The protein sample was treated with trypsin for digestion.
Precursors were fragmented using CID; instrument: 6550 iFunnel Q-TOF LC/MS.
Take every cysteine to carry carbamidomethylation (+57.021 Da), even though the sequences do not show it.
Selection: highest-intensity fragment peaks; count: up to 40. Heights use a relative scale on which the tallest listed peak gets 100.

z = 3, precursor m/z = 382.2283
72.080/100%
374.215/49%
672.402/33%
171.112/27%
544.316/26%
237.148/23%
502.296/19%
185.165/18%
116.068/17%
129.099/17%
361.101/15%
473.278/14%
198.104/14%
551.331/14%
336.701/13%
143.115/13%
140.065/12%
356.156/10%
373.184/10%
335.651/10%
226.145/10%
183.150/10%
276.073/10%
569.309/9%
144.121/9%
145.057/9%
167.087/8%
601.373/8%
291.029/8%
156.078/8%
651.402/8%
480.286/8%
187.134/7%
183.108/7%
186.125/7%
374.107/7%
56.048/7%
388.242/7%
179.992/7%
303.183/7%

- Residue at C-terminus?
  Arginine (R).

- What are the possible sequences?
  KPLYVAVAQR
Match probability: 0.90

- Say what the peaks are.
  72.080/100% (Imm-V)
374.215/49% (y3+)
672.402/33% (b6+)
171.112/27% (internal VA)
544.316/26% (y5+)
237.148/23% (y4++)
502.296/19% (b4+)
185.165/18% (?)
116.068/17% (?)
129.099/17% (?)
361.101/15% (?)
473.278/14% (y4+)
198.104/14% (?)
551.331/14% (?)
336.701/13% (b6++)
143.115/13% (internal VA-CO)
140.065/12% (?)
356.156/10% (?)
373.184/10% (?)
335.651/10% (?)
226.145/10% (?)
183.150/10% (?)
276.073/10% (?)
569.309/9% (?)
144.121/9% (?)
145.057/9% (?)
167.087/8% (?)
601.373/8% (b5+)
291.029/8% (?)
156.078/8% (?)
651.402/8% (?)
480.286/8% (?)
187.134/7% (?)
183.108/7% (?)
186.125/7% (?)
374.107/7% (?)
56.048/7% (?)
388.242/7% (?)
179.992/7% (?)
303.183/7% (y2+)

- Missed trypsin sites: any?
  No.

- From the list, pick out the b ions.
  b4, b5 and b6.

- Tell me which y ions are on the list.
  y2, y3, y4 and y5.